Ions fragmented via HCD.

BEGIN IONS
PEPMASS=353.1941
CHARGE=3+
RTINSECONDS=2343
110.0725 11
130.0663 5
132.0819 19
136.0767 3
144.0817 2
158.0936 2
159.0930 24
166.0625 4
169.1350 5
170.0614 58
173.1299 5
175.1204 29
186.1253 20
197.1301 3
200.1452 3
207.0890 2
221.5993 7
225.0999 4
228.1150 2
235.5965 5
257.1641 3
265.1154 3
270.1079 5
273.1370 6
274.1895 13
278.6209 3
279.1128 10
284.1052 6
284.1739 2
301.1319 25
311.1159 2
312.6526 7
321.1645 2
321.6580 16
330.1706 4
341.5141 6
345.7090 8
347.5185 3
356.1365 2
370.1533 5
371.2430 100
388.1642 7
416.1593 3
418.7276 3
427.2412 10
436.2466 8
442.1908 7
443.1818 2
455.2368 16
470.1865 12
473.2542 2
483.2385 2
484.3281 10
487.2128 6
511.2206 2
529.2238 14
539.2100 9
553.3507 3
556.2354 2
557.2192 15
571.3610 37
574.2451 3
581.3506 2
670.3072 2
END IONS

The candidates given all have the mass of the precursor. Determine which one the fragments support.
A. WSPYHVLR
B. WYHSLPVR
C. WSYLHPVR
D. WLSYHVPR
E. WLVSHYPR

WYHSLPVR, option B. How many b and y ions does each candidate match? 2 for A, 9 for B, 5 for C, 4 for D and 3 for E.

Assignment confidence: high
Fragment ions:
mz,ion
371.24,y3
571.36,y5
175.12,y1
301.13,int. YH
159.09,imm W
186.13,y3²⁺
274.19,y2
110.07,imm H
484.33,y4
427.24,y7-H2O²⁺
345.71,y6-H2O²⁺
436.25,y7²⁺
388.16,int. YHS
487.21,b3
273.14,int. YH-CO
169.14,int. PV-CO
370.15,int. YHS-H2O
225.10,int. HS
197.13,int. PV
553.35,y5-H2O
347.52,p-NH3³⁺
278.62,b4-H2O²⁺
574.25,b4
136.08,imm Y
257.16,y2-NH3
158.09,y1-NH3
207.09,int. HS-H2O
556.24,b4-H2O